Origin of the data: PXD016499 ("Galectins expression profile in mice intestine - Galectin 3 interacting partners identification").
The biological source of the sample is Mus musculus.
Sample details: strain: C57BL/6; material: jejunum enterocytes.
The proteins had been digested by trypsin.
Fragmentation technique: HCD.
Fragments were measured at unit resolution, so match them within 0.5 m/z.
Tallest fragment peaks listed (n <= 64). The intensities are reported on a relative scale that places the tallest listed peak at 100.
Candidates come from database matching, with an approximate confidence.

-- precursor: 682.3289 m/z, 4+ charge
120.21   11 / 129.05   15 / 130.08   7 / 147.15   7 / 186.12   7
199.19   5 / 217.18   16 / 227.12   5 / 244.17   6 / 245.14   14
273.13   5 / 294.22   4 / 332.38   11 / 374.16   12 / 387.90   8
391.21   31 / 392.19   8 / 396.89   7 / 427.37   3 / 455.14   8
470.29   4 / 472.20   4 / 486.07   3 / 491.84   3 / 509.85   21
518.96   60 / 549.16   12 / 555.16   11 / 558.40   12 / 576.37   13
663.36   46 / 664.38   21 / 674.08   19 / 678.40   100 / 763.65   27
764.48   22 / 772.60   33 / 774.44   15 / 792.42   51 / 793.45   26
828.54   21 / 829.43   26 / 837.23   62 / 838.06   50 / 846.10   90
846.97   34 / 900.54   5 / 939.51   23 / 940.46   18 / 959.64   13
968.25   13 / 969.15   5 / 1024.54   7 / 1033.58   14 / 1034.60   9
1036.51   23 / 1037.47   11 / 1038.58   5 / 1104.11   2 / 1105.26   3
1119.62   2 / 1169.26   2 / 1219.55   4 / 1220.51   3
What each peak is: 147.15 y1 | 294.22 y2 | 391.21 y3 | 576.37 y5 | 663.36 y6 | 332.38 y6++ | 792.42 y7 | 396.89 y7++ | 939.51 y8 | 470.29 y8++ | 1036.51 y9 | 518.96 y9++ | 828.54 y21+++ | 244.17 b2 | 472.20 b4 | 772.60 b13++ | 846.10 b14++ | 968.25 b16++ | 129.05 y1-H2O | 374.16 y3-NH3 | 774.44 y7-H2O | 227.12 b2-NH3 | 455.14 b4-NH3 | 558.40 y5-H2O or b14-H2O+++ | 120.21 imm. F | 392.19 y3 M+1 | 664.38 y6 M+1 | 793.45 y7 M+1 | 1037.47 y9 M+1
Top candidate: QDNNWGKEERQSAFPFESGKPFK
Estimated probability: 0.99
PTMs: none
Elemental formula: C122H176N34O38
Error: -0.7 ppm
Protein match: Galectin-3 (Lgals3, P16110)
Protein positions: 191-213
Measured neutral mass: 2725.286 Da
Stretches of unproven order: Q1-D2, W5-A13, G19-K20